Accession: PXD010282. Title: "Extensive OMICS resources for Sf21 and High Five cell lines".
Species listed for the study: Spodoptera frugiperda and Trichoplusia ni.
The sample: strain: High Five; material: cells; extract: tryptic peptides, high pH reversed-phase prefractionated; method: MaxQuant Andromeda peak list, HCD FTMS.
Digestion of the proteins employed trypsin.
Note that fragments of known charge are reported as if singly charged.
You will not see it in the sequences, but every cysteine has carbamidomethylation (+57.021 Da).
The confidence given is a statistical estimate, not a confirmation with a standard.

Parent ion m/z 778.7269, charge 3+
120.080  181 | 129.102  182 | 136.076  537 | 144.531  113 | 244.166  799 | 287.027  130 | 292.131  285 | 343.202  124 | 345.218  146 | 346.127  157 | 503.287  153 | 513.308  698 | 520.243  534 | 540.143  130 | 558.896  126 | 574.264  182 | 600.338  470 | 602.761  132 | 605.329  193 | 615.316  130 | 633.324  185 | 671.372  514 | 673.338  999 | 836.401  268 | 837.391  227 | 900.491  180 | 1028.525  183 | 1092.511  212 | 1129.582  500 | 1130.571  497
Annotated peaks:
ion	m/z
y2	244.166
y3	345.218
y5	513.308
y6	600.338
y7	671.372
y10	1028.525
y11	1129.582
b5	574.264
b6	673.338
b7	836.401
b9	1092.511
y1-H2O	129.102
int(YQ)	292.131
int(QLT)	343.202
int(TED)	346.127
immonium Y	136.076
Peptide matches:
  KDCGLVYQQLTEDLASPATPK 0.99
Modified residues: only the fixed ones
Chemical formula: C101H164N26O35S
Calculated mass: 2333.1573 Da
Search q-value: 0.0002
From protein: Protein artichoke (LOC113496318, A0A7E5VSG8)
Precursor neutral mass: 2333.159 Da
Residues the ladder does not order: K1-L5, E12-L14, P17-A18, P20-K21